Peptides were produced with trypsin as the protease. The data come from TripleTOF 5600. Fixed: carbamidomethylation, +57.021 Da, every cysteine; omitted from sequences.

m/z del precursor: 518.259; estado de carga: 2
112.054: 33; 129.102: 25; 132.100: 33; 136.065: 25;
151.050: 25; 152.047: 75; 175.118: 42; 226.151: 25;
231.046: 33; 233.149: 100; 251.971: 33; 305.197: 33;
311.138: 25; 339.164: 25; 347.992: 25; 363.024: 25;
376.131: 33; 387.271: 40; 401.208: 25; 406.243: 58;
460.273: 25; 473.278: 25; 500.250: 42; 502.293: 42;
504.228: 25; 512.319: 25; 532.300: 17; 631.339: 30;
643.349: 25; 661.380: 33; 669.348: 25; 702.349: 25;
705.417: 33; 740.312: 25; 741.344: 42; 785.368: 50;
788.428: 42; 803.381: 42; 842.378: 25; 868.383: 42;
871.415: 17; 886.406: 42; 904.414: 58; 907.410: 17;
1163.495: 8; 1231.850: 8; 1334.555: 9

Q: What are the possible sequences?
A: KPPT(+79.97)PTTTL
Certainty: almost certain, 99%
Not ruled out: none

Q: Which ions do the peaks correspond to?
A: 132.10 = y1, 226.15 = b2, 233.15 = y2, 305.20 = b3-H2O, 406.24 = b4-H3PO4, 504.23 = b4, 532.30 = y5, 785.37 = b7-H2O, 803.38 = b7, 886.41 = b8-H2O, 904.41 = b8, 907.41 = y8

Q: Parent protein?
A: Zinc-finger homeodomain protein 5 (ZHD5, Q9FRL5), residues 301 to 309.

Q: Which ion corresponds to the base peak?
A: m/z 233.149: y2, the last 2 residues (TL), charge 1+.

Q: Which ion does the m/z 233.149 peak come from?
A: Identity of m/z 233.149: y2 - the last 2 residues (TL), charge 1+.